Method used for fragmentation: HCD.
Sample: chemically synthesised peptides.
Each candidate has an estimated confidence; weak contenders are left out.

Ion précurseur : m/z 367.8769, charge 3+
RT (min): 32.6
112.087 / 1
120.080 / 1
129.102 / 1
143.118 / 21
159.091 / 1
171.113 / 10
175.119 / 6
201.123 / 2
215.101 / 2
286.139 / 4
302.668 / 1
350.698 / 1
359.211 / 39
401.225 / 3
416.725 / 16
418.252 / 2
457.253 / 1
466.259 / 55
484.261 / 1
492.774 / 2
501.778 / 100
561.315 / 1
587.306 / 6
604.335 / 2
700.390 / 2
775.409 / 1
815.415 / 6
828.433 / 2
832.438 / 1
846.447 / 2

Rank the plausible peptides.
VAVDLWSRR
Probability: 0.99

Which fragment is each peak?
y1 = 175.119 | y3 = 418.252 | y4 = 604.335 | y4^2 = 302.668 | y5^2 = 359.211 | y6 = 832.438 | y6^2 = 416.725 | y7^2 = 466.259 | y8^2 = 501.778 | b2 = 171.113 | y3-17 = 401.225 | y4-17 = 587.306 | y5-17 = 700.390 | y5-17^2 = 350.698 | y6-17 = 815.415 | y7-18^2 = 457.253 | y8-18^2 = 492.774 | a2 = 143.118 | internal VD = 215.101 | internal AVD = 286.139 | imm(R-17) = 112.087 | imm(W) = 159.091

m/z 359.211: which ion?
Peak m/z 359.211 -> y5^2: the last 5 residues (LWSRR), charge 2+.

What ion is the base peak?
For m/z 501.778, the assignment is y8^2: the last 8 residues (AVDLWSRR), charge 2+.